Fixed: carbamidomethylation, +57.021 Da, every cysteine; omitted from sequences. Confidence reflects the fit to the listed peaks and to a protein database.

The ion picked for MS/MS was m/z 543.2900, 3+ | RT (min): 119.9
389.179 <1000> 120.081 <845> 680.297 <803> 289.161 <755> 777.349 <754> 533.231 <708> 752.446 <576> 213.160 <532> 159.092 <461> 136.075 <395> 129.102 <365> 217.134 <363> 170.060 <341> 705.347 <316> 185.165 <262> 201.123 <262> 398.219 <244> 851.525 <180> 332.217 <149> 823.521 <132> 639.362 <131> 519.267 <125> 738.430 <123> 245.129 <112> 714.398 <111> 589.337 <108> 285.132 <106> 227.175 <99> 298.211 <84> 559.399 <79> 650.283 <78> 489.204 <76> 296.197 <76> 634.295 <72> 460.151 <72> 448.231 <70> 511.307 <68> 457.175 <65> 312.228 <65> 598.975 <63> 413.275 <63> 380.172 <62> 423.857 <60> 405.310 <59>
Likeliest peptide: ILFHLAGVPFEDNR
Confidence: confident, 99%
Alternatives: none
PTMs: none; Chemical formula: C76H114N20O20; Share of listed intensity explained: 59%; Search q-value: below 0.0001; Species: Caenorhabditis elegans; Observed mass: 1626.848 Da; Residues whose order the peaks leave open: F3-H4, L5-G7, E11-D12, N13-R14
Assigned peaks: F immonium 120.08, int(PF-CO) 217.13, b2 227.18, int(PF) 245.13, int(FH) 285.13, y2 289.16, y6-H2O++ 380.17, y6++ 389.18, int(LFH) 398.22, b4 511.31, y4 533.23, y5 680.30, b7 752.45, y6 777.35, a8 823.52, b8 851.53

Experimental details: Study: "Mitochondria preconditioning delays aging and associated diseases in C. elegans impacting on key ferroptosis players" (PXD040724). The sample was taken from Caenorhabditis elegans. About 4000 worms per sample lysed with a TissueLyser II, in-solution tryptic digestion, micro-SPE clean-up, LC-MS/MS on a Q Exactive. Recorded for this sample: material: whole worms; extract: tryptic digest of worm lysate. Proteins were subjected to digestion with trypsin. Measured on Q Exactive.